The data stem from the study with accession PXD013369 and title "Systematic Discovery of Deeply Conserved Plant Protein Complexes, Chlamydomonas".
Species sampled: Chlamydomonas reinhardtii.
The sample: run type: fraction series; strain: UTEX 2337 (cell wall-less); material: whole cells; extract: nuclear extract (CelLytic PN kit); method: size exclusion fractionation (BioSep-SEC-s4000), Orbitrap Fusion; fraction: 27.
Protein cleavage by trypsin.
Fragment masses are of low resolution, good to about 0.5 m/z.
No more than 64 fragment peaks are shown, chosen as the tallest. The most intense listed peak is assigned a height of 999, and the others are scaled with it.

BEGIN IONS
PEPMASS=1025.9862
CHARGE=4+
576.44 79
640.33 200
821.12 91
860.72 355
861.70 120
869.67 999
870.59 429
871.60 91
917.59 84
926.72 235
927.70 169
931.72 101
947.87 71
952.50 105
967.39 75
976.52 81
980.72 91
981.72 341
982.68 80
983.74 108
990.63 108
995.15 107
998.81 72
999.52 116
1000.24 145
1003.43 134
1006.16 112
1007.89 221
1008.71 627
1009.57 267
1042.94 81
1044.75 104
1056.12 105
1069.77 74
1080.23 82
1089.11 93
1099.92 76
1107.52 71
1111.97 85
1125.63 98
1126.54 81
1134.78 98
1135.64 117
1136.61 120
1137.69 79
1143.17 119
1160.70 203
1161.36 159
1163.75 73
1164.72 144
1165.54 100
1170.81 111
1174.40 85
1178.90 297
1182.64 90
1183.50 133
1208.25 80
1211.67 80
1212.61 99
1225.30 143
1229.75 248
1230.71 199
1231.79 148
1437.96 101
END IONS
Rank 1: SLVLYPSPADSVPIC(+57.02)C(+57.02)DLVYNPPPPADFFTQGTFC(+57.02)R
Est. probability: 60%
Also possible: none
Observed mass: 4099.916 Da
Ion assignments: 640.33 is y5; 1163.75 is y9; 821.12 is y14²⁺; 926.72 is y16²⁺; 576.44 is b5; 1229.75 is b12; 1125.63 is b20²⁺; 1182.64 is b21²⁺; 1211.67 is b12-H2O; 869.67 is y7 or y15²⁺; 1230.71 is b12+i